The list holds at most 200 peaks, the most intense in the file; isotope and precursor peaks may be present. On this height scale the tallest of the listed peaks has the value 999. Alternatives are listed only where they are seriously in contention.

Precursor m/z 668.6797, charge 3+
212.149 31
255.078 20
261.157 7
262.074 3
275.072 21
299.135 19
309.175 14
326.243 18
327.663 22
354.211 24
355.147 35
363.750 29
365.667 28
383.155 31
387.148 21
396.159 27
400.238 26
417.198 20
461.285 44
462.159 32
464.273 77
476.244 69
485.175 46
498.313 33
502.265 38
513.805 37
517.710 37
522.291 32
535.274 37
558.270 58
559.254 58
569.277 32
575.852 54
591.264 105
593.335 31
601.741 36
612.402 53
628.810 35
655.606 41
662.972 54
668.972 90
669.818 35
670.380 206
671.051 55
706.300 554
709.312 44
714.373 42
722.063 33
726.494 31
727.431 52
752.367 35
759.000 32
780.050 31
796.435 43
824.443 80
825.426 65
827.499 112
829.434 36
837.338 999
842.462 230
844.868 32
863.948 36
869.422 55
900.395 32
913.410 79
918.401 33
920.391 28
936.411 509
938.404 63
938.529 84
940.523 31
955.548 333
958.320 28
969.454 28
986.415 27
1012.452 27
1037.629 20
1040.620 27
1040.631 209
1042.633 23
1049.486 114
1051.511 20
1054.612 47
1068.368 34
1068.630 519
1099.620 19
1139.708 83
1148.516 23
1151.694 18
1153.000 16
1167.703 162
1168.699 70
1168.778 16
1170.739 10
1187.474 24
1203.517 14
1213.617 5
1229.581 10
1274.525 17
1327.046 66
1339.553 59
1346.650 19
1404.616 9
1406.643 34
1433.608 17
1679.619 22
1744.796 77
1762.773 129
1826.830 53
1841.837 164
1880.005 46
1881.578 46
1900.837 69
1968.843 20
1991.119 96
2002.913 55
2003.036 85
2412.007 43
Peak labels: [(476.244, "y4"), (591.264, "y5 +D"), (706.300, "y6 +D"), (837.338, "y7 +M"), (936.411, "y8 +V"), (1049.486, "y9 +L"), (612.402, "b5"), (727.431, "b6 +D"), (842.462, "b7 +D"), (955.548, "b8 +I"), (1068.630, "b9 +L"), (1167.703, "b10 +V"), (918.401, "y8-H2O"), (824.443, "b7-H2O"), (825.426, "b7-NH3"), (938.529, "b8-NH3"), (1040.631, "a9"), (1139.708, "a10"), (326.243, "internal ILV"), (1168.699, "b10 isotope")]
Best hit: IKKLEDDILVMDDQNSK (confident)
Modifications: none; Share of listed intensity explained: 52%; Protein's organism: Mus musculus; Measured neutral mass: 2003.017 Da; Order not shown by the fragments: I1-E5, Q14-K17

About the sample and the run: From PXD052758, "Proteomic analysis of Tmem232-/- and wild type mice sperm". The material is from Mus musculus. Sample details: material: sperm from caudal epididymis; time: 8 weeks old; multiplexed genotypes: Tmem232 knockout and wild type. The sample was digested using trypsin. The mass spectrometer used for acquisition was timsTOF Pro. Processing: isotope clusters collapsed and converted to charge 1; other peaks left as measured.